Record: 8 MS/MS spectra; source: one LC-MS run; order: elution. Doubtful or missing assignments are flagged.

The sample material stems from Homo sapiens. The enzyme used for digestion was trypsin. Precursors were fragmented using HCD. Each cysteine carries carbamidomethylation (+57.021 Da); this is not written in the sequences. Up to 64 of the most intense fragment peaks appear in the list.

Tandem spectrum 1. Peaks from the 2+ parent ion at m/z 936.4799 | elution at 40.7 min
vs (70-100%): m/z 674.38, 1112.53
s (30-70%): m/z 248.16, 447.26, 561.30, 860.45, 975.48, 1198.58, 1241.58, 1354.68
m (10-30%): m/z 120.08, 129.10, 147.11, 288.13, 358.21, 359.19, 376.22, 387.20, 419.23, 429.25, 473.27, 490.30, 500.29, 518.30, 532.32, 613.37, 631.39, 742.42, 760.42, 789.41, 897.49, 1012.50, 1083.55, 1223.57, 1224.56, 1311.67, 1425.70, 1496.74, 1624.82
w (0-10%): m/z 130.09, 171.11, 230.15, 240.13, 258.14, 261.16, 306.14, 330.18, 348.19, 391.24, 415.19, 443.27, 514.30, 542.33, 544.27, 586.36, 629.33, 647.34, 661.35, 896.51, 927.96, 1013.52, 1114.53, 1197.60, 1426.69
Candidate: VASFLLQ(deam)HDADINAQTK
Chance of being right: 99%
Other candidates: none in contention
Peak labels:
mz,ion
1112.53,y10
674.38,y6
1198.58,b11
248.16,y2
975.48,y9
561.30,y5
1241.58,y11
860.45,y8
447.26,y4
1354.68,y12
897.49,b8
789.41,y7
419.23,int. ASFL
518.30,b5
376.22,y3
1311.67,b12
359.19,y3-NH3
1496.74,b14
358.21,y3-H2O
1223.57,y11-H2O
387.20,b4-H2O
1624.82,b15
613.37,b6-H2O
1083.55,b10
1425.70,b13
631.39,b6
129.10,y1-H2O
500.29,b5-H2O
429.25,y4-H2O
147.11,y1
1224.56,y11-NH3
742.42,b7-H2O
490.30,a5
288.13,int. ASF-H2O
120.08,Imm-F
760.42,b7
240.13,b3-H2O
544.27,y5-NH3
415.19,int. NAQT
171.11,b2
927.96,p-NH3²⁺
348.19,int. SFL
330.18,int. SFL-H2O
306.14,int. ASF
130.09,y1-NH3
230.15,a3
258.14,b3
261.16,int. FL

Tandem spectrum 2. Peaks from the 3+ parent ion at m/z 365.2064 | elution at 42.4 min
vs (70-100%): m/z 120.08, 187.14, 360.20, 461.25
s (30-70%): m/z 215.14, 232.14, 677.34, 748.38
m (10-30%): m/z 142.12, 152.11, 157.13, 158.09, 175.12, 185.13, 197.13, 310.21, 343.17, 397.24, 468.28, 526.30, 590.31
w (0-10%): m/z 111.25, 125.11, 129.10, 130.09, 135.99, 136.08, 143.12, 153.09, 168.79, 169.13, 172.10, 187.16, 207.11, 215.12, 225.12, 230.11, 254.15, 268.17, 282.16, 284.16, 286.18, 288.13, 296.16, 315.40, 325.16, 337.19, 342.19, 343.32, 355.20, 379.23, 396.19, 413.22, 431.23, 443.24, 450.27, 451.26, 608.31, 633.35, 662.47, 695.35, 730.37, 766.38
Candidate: LTLASFTQGR
Chance of being right: 99%
Other candidates: none in contention
Peak labels:
mz,ion
120.08,Imm-F
187.14,a2
461.25,y4
360.20,y3
677.34,y6-H2O
232.14,y2
215.14,b2
748.38,y7-H2O
157.13,int. LA-CO
197.13,b2-H2O
343.17,y3-NH3
185.13,int. LA
175.12,y1
590.31,y5-H2O
158.09,y1-NH3
468.28,b5-H2O
310.21,b3-H2O
608.31,y5
443.24,y4-H2O
342.19,y3-H2O
431.23,y8-H2O²⁺
286.18,int. TLA
695.35,y6
268.17,int. TLA-H2O
230.11,int. TQ

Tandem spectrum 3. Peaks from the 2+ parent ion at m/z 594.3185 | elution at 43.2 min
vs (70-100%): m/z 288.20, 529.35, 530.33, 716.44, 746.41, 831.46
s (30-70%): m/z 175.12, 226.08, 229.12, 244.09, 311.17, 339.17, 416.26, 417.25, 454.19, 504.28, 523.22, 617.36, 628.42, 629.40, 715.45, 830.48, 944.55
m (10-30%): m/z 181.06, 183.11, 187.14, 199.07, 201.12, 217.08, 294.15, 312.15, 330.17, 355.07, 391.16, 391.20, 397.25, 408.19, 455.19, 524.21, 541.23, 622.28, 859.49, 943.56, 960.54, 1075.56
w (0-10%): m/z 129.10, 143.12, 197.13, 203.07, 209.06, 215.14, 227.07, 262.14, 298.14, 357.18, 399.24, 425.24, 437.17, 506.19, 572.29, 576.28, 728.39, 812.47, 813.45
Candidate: ENLDSVIQ(deam)IR
Chance of being right: 98%
Other candidates: none in contention
Peak labels:
mz,ion
530.33,y4
831.46,y7
716.44,y6
288.20,y2
226.08,b2-H2O
244.09,b2
339.17,b3-H2O
175.12,y1
417.25,y3
629.40,y5
454.19,b4-H2O
229.12,int. LD
944.55,y8
541.23,b5-H2O
201.12,int. LD-CO
813.45,y7-H2O
203.07,int. DS
357.18,b3
227.07,b2-NH3
399.24,y3-H2O

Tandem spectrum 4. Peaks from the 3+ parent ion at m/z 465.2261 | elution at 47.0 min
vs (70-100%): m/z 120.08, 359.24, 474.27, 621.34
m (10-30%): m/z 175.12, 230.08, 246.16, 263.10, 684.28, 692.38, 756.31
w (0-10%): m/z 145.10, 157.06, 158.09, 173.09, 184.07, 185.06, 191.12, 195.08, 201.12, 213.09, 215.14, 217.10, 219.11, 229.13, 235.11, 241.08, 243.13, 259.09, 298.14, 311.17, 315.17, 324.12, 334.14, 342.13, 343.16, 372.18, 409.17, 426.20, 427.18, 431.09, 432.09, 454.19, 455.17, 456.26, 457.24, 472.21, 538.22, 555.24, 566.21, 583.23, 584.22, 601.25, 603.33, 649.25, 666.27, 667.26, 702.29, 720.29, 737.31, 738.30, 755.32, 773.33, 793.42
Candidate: N(deam)NLEETAFDIAR
Chance of being right: 80%
Other candidates: NN(deam)LEETAFDIAR [20%]
Peak labels (top candidate):
mz,ion
474.27,y4
621.34,y5
120.08,Imm-F
359.24,y3
246.16,y2
684.28,b6-H2O
230.08,b2
263.10,int. FD
175.12,y1
692.38,y6
756.31,b7-NH3
755.32,b7-H2O
702.29,b6
235.11,int. FD-CO
191.12,int. AF-CO
472.21,b4
343.16,b3
601.25,b5
773.33,b7
243.13,int. LE
229.13,y2-NH3
372.18,int. LEE
158.09,y1-NH3
311.17,y5²⁺
215.14,int. LE-CO
259.09,int. EE
456.26,y4-H2O
145.10,int. TA-CO
457.24,y4-NH3
603.33,y5-H2O
793.42,y7
584.22,b5-NH3
583.23,b5-H2O
454.19,b4-H2O
334.14,int. AFD
173.09,int. TA
219.11,int. AF
241.08,int. EE-H2O
315.17,a3

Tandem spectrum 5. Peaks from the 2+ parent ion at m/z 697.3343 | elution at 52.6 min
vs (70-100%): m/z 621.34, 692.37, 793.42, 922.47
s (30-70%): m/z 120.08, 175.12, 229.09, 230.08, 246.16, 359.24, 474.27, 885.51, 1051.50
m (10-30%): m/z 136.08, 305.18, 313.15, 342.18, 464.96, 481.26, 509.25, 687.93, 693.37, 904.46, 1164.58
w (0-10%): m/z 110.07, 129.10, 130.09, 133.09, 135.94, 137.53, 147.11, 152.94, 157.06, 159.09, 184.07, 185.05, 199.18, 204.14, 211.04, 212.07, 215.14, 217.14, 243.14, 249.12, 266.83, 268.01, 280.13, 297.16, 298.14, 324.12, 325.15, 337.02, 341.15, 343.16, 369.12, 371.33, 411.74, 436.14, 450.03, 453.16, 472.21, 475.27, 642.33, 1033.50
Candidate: N(deam)NLEETAFDIAR
Chance of being right: 50%
Other candidates: NN(deam)LEETAFDIAR [45%]
Peak labels (top candidate):
mz,ion
922.47,y8
793.42,y7
621.34,y5
692.37,y6
1051.50,y9
230.08,b2
474.27,y4
359.24,y3
246.16,y2
120.08,Imm-F
175.12,y1
1164.58,y10
904.46,y8-H2O
325.15,b3-H2O
343.16,b3
212.07,b2-H2O
243.14,int. LE
1033.50,y9-H2O
472.21,b4
215.14,int. LE-CO

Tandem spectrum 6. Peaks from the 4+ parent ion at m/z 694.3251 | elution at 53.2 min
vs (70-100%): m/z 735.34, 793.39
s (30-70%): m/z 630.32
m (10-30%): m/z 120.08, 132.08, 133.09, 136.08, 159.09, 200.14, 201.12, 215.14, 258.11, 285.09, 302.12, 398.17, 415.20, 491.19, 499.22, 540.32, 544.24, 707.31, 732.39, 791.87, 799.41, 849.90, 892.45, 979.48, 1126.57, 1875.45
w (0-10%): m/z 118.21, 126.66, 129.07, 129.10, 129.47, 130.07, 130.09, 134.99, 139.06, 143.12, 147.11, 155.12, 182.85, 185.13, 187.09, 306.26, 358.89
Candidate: WDLEYLQENIGNGDFSVYSASTHK with an M+1 precursor
Chance of being right: 85%
Other candidates: none in contention
Peak labels:
mz,ion
793.39,y7
735.34,y14²⁺
630.32,y6
159.09,Imm-W
707.31,b5
1126.57,y10
136.08,Imm-Y
892.45,y8
544.24,b4
979.48,y9
120.08,Imm-F
302.12,b2
791.87,y15²⁺
415.20,b3
258.11,int. QE
147.11,y1
129.10,y1-H2O
130.09,y1-NH3

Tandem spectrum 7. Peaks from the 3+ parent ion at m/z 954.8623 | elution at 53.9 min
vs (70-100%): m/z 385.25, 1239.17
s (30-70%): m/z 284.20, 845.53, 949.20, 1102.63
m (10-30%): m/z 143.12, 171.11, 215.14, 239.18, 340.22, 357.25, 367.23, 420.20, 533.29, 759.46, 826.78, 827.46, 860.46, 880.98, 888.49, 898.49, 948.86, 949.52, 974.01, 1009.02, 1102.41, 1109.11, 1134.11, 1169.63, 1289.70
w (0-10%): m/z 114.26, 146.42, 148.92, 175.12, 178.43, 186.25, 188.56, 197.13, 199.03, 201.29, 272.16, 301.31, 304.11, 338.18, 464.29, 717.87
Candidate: GLLTPLHLAAGNRDSKDTLELLLMNR with an M+1 precursor
Chance of being right: 90%
Other candidates: none in contention
Peak labels:
mz,ion
1239.17,y22²⁺
385.25,b4
949.20,p-NH3³⁺ 13C
1102.63,y9
284.20,b3
845.53,b8
215.14,int. LT
420.20,y3
171.11,b2
948.86,p-NH3³⁺
759.46,y6
1134.11,y20²⁺
143.12,a2
533.29,y4
888.49,y7
1009.02,y18²⁺
357.25,a4
1289.70,y23²⁺
367.23,b4-H2O
175.12,y1
464.29,b5-H2O
197.13,int. LT-H2O

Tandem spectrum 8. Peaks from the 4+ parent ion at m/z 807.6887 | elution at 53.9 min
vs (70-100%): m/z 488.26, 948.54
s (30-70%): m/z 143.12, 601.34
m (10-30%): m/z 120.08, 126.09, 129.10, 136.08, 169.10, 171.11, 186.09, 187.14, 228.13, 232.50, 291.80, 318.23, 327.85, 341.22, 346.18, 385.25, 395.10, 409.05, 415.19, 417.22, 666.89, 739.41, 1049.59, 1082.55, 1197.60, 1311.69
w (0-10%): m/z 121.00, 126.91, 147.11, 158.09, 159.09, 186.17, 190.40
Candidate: (carb)-VASFLLQHDADINAQTKGLLTPLHLAAGNR
Chance of being right: 55%
Other candidates: none in contention
Peak labels:
mz,ion
948.54,y9
488.26,y5
143.12,int. GL-CO
601.34,y6
1049.59,y10
171.11,int. GL
666.89,y13²⁺
228.13,int. IN
417.22,y4
385.25,int. GLLT
346.18,y3
120.08,Imm-F
186.09,int. NA
158.09,y1-NH3